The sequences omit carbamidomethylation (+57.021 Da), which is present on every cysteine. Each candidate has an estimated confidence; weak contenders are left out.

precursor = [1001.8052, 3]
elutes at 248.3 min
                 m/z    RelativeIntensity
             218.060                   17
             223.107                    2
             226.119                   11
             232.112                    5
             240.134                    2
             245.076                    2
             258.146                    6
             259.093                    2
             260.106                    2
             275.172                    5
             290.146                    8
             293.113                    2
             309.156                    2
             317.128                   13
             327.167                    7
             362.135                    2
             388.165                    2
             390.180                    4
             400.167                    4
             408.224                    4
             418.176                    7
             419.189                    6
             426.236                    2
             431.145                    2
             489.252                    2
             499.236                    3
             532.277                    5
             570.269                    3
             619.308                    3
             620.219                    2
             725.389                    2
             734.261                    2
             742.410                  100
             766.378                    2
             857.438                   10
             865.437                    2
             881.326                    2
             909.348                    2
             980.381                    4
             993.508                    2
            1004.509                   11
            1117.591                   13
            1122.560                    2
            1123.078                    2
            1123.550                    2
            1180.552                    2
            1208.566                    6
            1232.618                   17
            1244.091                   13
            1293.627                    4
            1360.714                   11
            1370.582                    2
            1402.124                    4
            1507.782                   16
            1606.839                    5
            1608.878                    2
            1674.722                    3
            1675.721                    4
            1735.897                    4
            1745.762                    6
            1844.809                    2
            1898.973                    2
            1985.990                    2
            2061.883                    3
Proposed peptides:
1. TVGCVAGDEESYEVFKDLFDPIIEDR - 0.99
PTMs: only the fixed ones
Molecular formula: C132H199N31O47S
Calculated monoisotopic mass: 3002.3855 Da
Error: +2.7 ppm
Protein match: Creatine kinase B-type (CKB, P12277)
Residues: 71-96
Organism: Homo sapiens
Order not fixed by the main ion series: T1-G3, G7-E10, P21-I22, D25-R26
Peak identities: y_2 at 290.15, y_3 at 419.19, y_4 at 532.28, y_6 at 742.41, y_7 at 857.44, y_8 at 1004.51, y_9 at 1117.59, y_10 at 1232.62, y_11 at 1360.71, y_12 at 1507.78, y_13 at 1606.84, y_14 at 1735.90, y_15 at 1898.97, y_16 at 1985.99, y_16^2 at 993.51, y_20^2 at 1208.57, y_21^2 at 1244.09, y_22^2 at 1293.63, b_3 at 258.15, b_4 at 418.18, y_6-NH3 at 725.39, b_3-H2O at 240.13, b_4-H2O at 400.17, b_5-H2O at 499.24, b_6-H2O at 570.27, a_4 at 390.18, int GC at 218.06, int CV-CO at 232.11, int DE at 245.08, int EE at 259.09, int CV at 260.11, int YE at 293.11, int VGC at 317.13, int GCVA at 388.17, int GDEE at 431.15

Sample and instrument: Organism(s): Homo sapiens. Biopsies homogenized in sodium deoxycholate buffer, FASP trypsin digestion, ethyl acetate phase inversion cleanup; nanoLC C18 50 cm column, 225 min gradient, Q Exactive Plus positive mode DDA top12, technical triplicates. Sample details: material: colon mucosa biopsy (sigmoid); clinical group: healthy control; method: nanoLC C18, Q Exactive Plus, positive DDA, label-free. Fragmentation type: HCD.